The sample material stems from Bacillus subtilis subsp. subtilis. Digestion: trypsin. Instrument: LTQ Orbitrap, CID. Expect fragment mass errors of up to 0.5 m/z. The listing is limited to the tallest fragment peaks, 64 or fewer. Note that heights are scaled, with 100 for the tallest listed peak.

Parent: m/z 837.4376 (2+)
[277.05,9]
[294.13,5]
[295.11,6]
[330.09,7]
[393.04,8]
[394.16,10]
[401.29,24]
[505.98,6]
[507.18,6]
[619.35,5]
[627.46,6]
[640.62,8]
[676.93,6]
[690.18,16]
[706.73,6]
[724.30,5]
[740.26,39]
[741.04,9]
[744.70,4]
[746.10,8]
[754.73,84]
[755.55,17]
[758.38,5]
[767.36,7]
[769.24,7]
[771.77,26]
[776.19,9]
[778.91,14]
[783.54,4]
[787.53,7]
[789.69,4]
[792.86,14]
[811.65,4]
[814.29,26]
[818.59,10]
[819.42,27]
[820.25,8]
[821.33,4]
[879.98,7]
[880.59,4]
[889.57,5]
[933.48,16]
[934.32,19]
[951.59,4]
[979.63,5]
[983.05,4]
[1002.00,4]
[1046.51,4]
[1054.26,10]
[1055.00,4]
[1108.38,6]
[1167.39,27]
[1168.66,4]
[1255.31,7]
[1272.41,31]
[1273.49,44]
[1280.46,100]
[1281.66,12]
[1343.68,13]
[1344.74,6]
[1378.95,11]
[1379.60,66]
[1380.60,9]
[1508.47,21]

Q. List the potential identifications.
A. SELAPEINEALIVEF, probability 0.99

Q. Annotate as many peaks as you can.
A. y2 +EF 295.11, y3 +V 394.16, y4 +I 507.18, y7 +EAL 820.25, y8 +N 934.32, y11 +PEI 1273.49, b3 +SEL 330.09, b7 740.26, b10 +NEA 1054.26, b11 +L 1167.39, b12 +I 1280.46, b13 +V 1379.60, y2-H2O 277.05, y7 iso1 821.33, b12 iso1 1281.66, b13 iso1 1380.60

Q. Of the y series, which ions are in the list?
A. y2, y3, y4, y7, y8 and y11.